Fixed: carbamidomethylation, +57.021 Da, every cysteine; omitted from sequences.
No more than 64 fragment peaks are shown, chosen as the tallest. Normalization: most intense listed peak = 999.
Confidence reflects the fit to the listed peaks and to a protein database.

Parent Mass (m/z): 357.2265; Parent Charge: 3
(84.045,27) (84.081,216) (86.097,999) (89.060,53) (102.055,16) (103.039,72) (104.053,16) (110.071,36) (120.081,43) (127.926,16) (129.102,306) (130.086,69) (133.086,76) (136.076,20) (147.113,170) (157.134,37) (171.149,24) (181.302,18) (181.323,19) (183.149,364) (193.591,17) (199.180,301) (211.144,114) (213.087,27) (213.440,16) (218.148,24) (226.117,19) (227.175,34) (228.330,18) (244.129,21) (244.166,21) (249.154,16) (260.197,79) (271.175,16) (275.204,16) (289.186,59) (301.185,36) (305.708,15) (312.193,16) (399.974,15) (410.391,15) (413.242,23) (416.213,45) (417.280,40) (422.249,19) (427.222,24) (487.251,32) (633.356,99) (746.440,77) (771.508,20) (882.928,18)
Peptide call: LLPLTDKAAK
Match confidence: confident, 99%
Mods: none
Monoisotopic mass: 1068.6543 Da
Matched intensity: 77%
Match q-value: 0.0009
Source protein: Plectin (Plec, Q9QXS1)
Residues: 3025-3034
Order not fixed by the main ion series: T5-D6
Ion assignments:
mz,ion
84.081,imm. K-NH3
86.097,imm. L/I
129.102,y1-H2O
130.086,y1-NH3
147.113,y1
183.149,int(LP-CO)
199.180,a2
211.144,int(LP)
218.148,y2
227.175,b2
244.129,int(DK)
271.175,y3-H2O
289.186,y3
312.193,int(PLT)
413.242,y8-H2O(2+)
416.213,int(TDKA)
417.280,y4
422.249,y8(2+)
633.356,y6
746.440,y7

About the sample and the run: Species of origin: Mus musculus. The study asks whether galectin-3 released by differentiating or mechanically strained muscle cells acts as a myokine that impairs osteoblast differentiation. Proteomics covered secretomes of differentiating C2C12 myoblasts and lysates of MC-3T3 osteoblast progenitors differentiated for 0 or 3 days with or without recombinant galectin-3. For digestion, trypsin was used. Measurements were performed with Q Exactive as the instrument.